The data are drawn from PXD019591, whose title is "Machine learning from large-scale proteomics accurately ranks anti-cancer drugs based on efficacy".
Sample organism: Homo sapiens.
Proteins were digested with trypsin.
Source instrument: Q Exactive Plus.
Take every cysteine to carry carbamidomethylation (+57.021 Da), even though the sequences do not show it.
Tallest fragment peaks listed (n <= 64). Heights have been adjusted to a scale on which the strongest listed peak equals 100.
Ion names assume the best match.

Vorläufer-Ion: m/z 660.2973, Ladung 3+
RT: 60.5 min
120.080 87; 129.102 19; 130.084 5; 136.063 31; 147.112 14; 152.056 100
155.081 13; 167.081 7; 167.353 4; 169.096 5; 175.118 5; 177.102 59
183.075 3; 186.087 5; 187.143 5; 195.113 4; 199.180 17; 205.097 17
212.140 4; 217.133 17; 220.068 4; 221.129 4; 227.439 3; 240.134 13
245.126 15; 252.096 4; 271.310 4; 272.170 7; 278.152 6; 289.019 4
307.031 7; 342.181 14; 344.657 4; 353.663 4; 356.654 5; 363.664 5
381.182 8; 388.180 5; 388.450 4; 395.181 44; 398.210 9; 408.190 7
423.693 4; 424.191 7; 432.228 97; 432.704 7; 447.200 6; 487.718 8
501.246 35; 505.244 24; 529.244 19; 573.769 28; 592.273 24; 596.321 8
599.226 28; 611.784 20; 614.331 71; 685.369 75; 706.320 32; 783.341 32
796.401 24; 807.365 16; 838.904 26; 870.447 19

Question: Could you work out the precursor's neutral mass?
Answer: Taking the proton mass 1.00728 off the m/z and then multiplying by 3 gives 1977.870 Da.

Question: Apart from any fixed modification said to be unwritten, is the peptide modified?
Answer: Yes. Modification list: phosphorylation on S14.

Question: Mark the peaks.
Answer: imm(F) (120.080) | y1-H2O (129.102) | y1-NH3 (130.084) | y1 (147.112) | internal-PG (155.081) | a2 (177.102) | internal-GQ (186.087) | internal-PP (195.113) | b2 (205.097) | internal-FP-CO (217.133) | internal-FP (245.126) | y2 (278.152) | internal-FPP (342.181) | y6^2+ (356.654) | internal-PFY (408.190) | y4 (432.228) | y8-H2O^2+ (447.200) | y5-H3PO4 (501.246) | internal-PPFY (505.244) | y11^2+ (592.273) | y5 (599.226) | y6-H3PO4 (614.331) | y7-H3PO4 (685.369) | internal-PPFYSN (706.320) | y7 (783.341) | y16-H3PO4^2+ (838.904) | y9-H3PO4 (870.447)

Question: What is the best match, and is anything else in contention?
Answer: GFPPFYSNTGQAIS(ph)PGMK
Estimated probability: 0.99

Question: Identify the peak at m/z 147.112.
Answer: m/z 147.112 is assigned as y1, that is, the last residue (K), charge 1+.

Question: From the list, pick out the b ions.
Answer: b2.